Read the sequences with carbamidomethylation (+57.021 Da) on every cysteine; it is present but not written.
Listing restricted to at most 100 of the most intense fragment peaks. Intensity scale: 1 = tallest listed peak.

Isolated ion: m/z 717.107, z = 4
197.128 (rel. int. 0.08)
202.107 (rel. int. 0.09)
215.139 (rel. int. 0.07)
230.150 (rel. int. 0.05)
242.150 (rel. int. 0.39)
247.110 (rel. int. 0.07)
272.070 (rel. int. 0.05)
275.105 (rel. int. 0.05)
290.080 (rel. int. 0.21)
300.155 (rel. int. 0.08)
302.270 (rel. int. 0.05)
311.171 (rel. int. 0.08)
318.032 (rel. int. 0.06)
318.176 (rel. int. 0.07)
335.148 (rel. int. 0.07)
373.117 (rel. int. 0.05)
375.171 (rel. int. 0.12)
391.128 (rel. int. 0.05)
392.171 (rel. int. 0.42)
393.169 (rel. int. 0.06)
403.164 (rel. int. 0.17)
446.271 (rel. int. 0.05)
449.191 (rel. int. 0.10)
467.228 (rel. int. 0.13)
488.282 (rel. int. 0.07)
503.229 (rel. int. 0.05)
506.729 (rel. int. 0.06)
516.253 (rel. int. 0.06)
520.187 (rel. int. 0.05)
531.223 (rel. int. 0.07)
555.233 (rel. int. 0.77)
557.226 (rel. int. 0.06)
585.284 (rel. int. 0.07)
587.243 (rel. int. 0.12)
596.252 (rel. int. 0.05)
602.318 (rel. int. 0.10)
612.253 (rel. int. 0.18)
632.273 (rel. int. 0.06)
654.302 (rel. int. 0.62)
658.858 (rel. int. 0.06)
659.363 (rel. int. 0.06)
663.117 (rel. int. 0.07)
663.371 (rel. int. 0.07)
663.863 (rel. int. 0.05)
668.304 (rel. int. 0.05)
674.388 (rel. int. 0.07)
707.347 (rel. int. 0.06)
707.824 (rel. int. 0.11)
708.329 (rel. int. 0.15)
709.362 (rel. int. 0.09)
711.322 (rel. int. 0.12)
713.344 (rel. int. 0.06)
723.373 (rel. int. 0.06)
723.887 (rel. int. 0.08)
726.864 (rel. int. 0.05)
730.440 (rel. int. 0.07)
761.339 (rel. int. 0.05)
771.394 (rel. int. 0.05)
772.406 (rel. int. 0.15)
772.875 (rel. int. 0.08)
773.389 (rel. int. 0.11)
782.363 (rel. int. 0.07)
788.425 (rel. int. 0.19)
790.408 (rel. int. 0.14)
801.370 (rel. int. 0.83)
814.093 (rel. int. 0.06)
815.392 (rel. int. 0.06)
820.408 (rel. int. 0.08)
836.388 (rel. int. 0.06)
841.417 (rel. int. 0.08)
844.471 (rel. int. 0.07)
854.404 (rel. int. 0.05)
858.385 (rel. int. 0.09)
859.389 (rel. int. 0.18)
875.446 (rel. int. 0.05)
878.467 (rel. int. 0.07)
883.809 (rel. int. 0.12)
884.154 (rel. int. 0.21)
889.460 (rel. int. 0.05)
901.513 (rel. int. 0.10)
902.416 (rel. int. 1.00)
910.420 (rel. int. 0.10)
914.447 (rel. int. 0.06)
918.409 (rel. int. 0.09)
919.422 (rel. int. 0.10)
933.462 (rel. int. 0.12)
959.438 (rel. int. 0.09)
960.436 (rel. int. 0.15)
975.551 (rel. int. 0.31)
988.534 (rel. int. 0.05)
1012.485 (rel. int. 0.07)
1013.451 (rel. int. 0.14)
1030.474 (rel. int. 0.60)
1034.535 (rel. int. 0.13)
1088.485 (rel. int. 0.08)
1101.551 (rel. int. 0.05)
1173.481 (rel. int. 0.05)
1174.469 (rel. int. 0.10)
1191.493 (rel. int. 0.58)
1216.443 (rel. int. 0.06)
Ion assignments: 318.176 = y3, 446.271 = y4, 674.388 = y6, 788.425 = y7, 901.513 = y8, 726.864 = y12 2+, 914.447 = y15 2+, 782.363 = b7, 910.420 = b8, 707.347 = b12 2+, 772.875 = b13 2+, 854.404 = b14 2+, 771.394 = y7-NH3, 1030.474 = b17-H2O 2+
Assignment: TALHTEEQKFDLMYEQLNDLKNGK, fairly confident, 90%
Modifications: none
Formula: C125H197N33O42S
Monoisotopic mass: 2864.4015 Da
Share of listed intensity explained: 12%
Bonds covered: 11 of 23
Species: Ectocarpus siliculosus
Residues the ladder does not order: T1-E7, F10-L12, E15-Q16, D19-L20, N22-K24

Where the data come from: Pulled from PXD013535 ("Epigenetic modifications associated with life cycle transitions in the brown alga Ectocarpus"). Species of origin: Ectocarpus siliculosus. For digestion, trypsin was used. These are HCD spectra acquired on Q Exactive HF-X.